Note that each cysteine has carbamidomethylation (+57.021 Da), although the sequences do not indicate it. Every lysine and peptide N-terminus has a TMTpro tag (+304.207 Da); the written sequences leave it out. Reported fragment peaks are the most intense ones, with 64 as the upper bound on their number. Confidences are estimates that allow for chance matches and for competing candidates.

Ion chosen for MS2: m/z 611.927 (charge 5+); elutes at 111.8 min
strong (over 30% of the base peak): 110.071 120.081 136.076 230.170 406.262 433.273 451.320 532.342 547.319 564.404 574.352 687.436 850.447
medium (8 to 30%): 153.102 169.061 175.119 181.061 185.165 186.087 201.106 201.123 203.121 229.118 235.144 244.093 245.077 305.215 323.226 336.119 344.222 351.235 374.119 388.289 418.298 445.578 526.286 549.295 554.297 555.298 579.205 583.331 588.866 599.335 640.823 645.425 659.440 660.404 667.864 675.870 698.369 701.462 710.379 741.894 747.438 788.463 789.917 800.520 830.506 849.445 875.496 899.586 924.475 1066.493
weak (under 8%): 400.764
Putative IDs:
* TPALIVYGDQDPMGQTSFEHLK | near certain, 99%
Calculated monoisotopic mass: 3054.5982 Da
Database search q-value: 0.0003
Source protein: Putative protein-lysine deacylase ABHD14B (ABHD14B, Q96IU4)
Protein's organism: Homo sapiens
Precursor neutral mass: 3054.599 Da
Peak assignments: imm(H) = 110.071; imm(F) = 120.081; imm(Y) = 136.076; int(GQ) = 186.087; int(DQ) = 244.093; whole tag = 305.215; int(YGD) = 336.119; y3++ = 351.235; b1 = 406.262; y1 = 451.320; y2 = 564.404; b3 = 574.352; y7++ = 583.331; a4 = 659.440; y9++ = 675.870; b4 = 687.436; y3 = 701.462; y11++ = 789.917; b5 = 800.520; y4 = 830.506; b6 = 899.586

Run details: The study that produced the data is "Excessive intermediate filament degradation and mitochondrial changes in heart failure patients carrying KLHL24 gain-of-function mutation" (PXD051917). The biological source of the sample is Homo sapiens. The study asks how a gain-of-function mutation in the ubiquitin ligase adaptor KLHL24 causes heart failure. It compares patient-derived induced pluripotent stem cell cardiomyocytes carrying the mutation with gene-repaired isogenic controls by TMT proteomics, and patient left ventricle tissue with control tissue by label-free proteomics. Enzyme used for proteolysis: trypsin. Fragment spectra were generated by HCD and measured on Orbitrap Exploris 480.